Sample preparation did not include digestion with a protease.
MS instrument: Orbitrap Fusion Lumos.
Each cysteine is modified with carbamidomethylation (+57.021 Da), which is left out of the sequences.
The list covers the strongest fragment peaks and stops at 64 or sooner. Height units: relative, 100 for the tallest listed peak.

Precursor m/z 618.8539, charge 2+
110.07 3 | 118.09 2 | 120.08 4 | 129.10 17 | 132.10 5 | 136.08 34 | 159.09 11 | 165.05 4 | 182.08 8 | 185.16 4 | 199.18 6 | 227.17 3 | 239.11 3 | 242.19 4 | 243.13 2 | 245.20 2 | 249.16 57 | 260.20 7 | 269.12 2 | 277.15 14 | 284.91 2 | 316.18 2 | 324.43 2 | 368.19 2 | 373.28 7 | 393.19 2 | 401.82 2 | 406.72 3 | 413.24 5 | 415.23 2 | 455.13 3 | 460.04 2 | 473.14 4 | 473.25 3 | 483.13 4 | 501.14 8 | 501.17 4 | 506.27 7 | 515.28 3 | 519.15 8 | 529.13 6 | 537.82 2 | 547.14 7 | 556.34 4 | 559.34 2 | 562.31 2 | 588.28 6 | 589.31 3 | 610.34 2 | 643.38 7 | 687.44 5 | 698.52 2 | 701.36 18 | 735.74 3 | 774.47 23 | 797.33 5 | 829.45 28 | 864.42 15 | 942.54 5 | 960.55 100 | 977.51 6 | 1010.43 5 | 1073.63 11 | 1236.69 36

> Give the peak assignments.
y1 = 132.10 | y2 = 260.20 | y3 = 373.28 | y5 = 559.34 | y6 = 687.44 | y7 = 774.47 | y8 = 960.55 | y9 = 1073.63 | b2 = 277.15 | b7 = 864.42 | b8 = 977.51 | y2-H2O = 242.19 | y8-H2O = 942.54 | a2 = 249.16 | parent-NH3++ = 610.34 | parent = 1236.69 | int. WSKA = 473.25 | immonium Y = 136.08 | immonium W = 159.09

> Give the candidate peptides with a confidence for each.
#1 YIWSKADLKL (99%)

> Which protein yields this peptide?
S-adenosylmethionine-dependent nucleotide dehydratase RSAD2 (RSAD2, Q8WXG1, Homo sapiens), residues 350 to 359.

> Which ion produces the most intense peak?
m/z 960.55 is due to y8, that is, the last 8 residues (WSKADLKL), charge 1+.

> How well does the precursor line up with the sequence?
Using the theoretical m/z of 618.8530, one obtains an error of +1.5 ppm.